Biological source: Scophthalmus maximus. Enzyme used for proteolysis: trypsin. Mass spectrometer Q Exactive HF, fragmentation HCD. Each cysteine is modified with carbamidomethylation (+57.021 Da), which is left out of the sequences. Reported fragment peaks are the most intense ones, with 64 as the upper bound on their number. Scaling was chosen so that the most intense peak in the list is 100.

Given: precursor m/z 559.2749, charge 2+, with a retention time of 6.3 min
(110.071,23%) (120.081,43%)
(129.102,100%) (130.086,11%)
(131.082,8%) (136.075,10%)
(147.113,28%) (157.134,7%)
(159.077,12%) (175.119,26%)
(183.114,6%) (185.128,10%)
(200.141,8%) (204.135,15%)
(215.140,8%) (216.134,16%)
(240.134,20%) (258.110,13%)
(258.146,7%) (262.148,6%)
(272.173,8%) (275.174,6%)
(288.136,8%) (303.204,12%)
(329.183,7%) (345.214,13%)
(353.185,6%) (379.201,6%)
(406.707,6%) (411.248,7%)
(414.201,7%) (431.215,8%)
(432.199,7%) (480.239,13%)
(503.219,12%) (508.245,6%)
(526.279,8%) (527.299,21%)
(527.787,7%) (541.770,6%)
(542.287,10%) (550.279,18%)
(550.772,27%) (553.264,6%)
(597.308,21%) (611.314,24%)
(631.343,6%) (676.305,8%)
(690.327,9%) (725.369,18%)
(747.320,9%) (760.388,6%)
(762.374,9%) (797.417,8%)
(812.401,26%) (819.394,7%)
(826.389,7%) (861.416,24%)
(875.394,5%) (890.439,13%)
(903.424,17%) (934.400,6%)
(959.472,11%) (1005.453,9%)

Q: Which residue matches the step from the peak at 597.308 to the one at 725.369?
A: The residue matching the gap of 128.061 is glutamine (Q), residue mass 128.059.

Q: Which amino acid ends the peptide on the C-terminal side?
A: That is arginine (R).

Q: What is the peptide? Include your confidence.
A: {"GTFSQADVHR": 0.99}

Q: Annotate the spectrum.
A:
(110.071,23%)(imm H) (120.081,43%)(imm F)
(129.102,100%)(?) (130.086,11%)(?)
(131.082,8%)(a2) (136.075,10%)(?)
(147.113,28%)(?) (157.134,7%)(?)
(159.077,12%)(b2) (175.119,26%)(y1)
(183.114,6%)(?) (185.128,10%)(?)
(200.141,8%)(?) (204.135,15%)(?)
(215.140,8%)(?) (216.134,16%)(?)
(240.134,20%)(?) (258.110,13%)(?)
(258.146,7%)(?) (262.148,6%)(?)
(272.173,8%)(?) (275.174,6%)(?)
(288.136,8%)(b3-H2O) (303.204,12%)(?)
(329.183,7%)(?) (345.214,13%)(?)
(353.185,6%)(?) (379.201,6%)(?)
(406.707,6%)(y7++) (411.248,7%)(y3)
(414.201,7%)(QADV internal) (431.215,8%)(?)
(432.199,7%)(?) (480.239,13%)(y8++)
(503.219,12%)(b5-H2O) (508.245,6%)(?)
(526.279,8%)(y4) (527.299,21%)(?)
(527.787,7%)(?) (541.770,6%)(?)
(542.287,10%)(?) (550.279,18%)(?)
(550.772,27%)(?) (553.264,6%)(?)
(597.308,21%)(y5) (611.314,24%)(?)
(631.343,6%)(?) (676.305,8%)(?)
(690.327,9%)(?) (725.369,18%)(y6)
(747.320,9%)(?) (760.388,6%)(?)
(762.374,9%)(?) (797.417,8%)(?)
(812.401,26%)(y7) (819.394,7%)(?)
(826.389,7%)(?) (861.416,24%)(?)
(875.394,5%)(?) (890.439,13%)(?)
(903.424,17%)(?) (934.400,6%)(?)
(959.472,11%)(y8) (1005.453,9%)(?)

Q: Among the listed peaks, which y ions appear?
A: y1, y3, y4, y5, y6, y7 and y8.

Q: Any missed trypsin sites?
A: No.